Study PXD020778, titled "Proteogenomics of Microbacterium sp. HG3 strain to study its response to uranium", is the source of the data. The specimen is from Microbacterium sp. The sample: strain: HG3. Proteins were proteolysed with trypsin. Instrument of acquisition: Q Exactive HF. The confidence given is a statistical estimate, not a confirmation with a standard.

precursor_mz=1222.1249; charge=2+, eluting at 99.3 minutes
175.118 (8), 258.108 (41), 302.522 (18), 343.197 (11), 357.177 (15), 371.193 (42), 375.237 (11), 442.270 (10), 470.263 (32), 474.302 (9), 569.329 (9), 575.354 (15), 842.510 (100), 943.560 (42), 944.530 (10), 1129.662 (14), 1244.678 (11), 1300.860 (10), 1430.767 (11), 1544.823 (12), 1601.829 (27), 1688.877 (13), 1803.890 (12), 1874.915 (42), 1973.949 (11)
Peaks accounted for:
- y_8, 842.510
- y_9, 943.560
- b_4, 371.193
- y_18, 1874.915
- b_3, 258.108
- b_5, 470.263
- y_15, 1601.829
- y_5, 575.354
- y_11, 1129.662
- y_16, 1688.877
- y_17, 1803.890
- y_14, 1544.823
- y_12, 1244.678
- y_3, 375.237
- a_4, 343.197
- y_13, 1430.767
- a_5, 442.270
- y_4, 474.302
- b_6, 569.329
- y_1, 175.118
Best match: ADAIVVADSGNWDSVTPGLTVSLR
Confidence: 0.99
Modified residues: none
Elemental formula: C106H171N29O37
Theoretical neutral mass: 2442.2391 Da
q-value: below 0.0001
Observed mass: 2442.235 Da
Order not shown by the fragments: A1-A3, S14-V15, P17-L19, S22-L23